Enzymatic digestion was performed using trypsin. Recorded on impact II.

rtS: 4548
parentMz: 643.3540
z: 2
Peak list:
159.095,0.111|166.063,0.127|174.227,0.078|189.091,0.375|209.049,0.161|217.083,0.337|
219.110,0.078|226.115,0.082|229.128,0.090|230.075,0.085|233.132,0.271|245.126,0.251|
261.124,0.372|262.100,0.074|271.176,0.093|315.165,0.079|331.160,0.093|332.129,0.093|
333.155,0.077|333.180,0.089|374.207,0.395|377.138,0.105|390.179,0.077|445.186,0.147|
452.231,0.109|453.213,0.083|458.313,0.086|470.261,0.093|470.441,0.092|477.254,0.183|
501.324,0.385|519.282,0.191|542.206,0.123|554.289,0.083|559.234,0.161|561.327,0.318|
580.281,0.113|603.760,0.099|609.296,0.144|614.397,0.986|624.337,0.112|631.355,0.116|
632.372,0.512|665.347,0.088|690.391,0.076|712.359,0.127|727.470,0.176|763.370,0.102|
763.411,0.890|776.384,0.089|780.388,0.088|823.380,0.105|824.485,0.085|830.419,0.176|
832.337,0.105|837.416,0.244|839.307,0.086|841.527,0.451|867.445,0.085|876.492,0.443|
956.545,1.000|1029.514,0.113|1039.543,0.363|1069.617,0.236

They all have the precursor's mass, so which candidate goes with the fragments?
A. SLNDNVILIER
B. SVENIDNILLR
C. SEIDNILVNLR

Answer: C

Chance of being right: 0.99
Interpreted peaks: 189.091 a2; 217.083 b2; 271.176 y2-NH3; 445.186 b4; 470.261 y8-NH3^2+; 501.324 y4; 542.206 b5-NH3; 559.234 b5; 614.397 y5; 727.470 y6; 824.485 y7-NH3; 841.527 y7; 867.445 b8-NH3; 956.545 y8; 1069.617 y9